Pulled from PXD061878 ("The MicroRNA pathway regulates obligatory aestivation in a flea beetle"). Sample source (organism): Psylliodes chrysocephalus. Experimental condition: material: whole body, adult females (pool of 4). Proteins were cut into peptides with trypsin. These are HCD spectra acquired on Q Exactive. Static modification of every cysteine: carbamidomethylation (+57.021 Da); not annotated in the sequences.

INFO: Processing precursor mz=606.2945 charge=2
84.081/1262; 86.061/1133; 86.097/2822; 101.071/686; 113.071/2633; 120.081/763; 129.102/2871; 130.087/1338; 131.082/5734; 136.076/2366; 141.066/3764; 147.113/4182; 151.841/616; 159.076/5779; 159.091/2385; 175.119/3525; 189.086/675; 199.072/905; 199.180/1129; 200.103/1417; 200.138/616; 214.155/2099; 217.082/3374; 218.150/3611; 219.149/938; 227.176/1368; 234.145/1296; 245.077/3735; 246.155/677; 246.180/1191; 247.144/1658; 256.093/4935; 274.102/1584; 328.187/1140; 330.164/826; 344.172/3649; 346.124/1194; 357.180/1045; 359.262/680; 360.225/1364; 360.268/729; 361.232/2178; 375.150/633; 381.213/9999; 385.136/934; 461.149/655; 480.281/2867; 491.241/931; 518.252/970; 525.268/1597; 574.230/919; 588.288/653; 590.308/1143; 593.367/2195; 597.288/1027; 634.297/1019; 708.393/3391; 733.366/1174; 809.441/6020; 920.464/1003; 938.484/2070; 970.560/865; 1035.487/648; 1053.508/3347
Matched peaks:
mz,ion
147.113,y1 +K
218.150,y2 +A
381.213,y3 +Y
480.281,y4 +V
593.367,y5 +L
708.393,y6 +D
809.441,y7 +T
938.484,y8 +E
1053.508,y9 +D
159.076,b2 +GT
274.102,b3 +D
129.102,y1-H2O
130.087,y1-NH3
200.138,y2-H2O
920.464,y8-H2O
518.252,y9-H2O(2+)
141.066,b2-H2O
256.093,b3-H2O
385.136,b4-H2O
131.082,a2
597.288,prec-H2O(2+)
189.086,int TD-CO
199.072,int TD-H2O
217.082,int TD
245.077,int DE
328.187,int DLV
330.164,int TDL
346.124,int TDE
461.149,int DETD
84.081,immonium K-NH3
86.097,immonium L/I
136.076,immonium Y
Putative peptide: GTDETDLVYAK 0.99
Modified residues: none | Chemical formula: C52H82N12O21 | Theoretical neutral mass: 1210.5717 Da | Precursor error: +2.2 ppm | Cleavages seen: 9 of 10 | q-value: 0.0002 | Protein: Heterochromatin protein 1 (PSYICH_LOCUS5745, A0A9P0GBQ3) | Position in protein: 280-290 | Protein's organism: Psylliodes chrysocephalus | Neutral mass: 1210.574 Da | Order taken from the database: G1-T2